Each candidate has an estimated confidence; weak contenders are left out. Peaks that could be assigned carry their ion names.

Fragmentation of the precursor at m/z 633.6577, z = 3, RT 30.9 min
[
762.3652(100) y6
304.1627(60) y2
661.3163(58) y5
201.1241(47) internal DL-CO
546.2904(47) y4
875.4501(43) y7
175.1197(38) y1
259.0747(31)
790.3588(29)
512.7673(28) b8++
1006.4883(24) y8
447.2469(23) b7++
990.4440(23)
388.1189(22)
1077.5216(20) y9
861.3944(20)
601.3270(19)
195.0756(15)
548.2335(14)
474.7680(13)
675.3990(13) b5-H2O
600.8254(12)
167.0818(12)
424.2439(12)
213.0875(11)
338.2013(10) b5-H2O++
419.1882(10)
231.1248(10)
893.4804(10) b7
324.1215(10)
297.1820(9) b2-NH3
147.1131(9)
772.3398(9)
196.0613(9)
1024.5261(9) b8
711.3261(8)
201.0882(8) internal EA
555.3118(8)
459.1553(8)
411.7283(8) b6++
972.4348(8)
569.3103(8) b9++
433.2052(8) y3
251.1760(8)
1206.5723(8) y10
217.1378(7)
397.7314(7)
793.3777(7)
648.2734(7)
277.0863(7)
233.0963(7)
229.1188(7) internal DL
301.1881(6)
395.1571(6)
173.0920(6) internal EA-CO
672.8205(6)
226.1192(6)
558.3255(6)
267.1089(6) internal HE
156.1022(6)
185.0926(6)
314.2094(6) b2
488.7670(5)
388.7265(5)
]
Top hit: LK[+72.0211]NKHEAMITDLEER, 0.75

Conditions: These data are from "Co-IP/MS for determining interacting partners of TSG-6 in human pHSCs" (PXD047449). Derived from Homo sapiens. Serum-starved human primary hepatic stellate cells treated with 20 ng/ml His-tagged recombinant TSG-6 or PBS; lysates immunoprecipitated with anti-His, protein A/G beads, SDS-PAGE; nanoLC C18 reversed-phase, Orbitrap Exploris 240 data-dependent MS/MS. The sample: material: primary hepatic stellate cells; treatment: vehicle (PBS); time: 1 h; extract: anti-His tag co-immunoprecipitation. Digested with trypsin. Fragmented by HCD.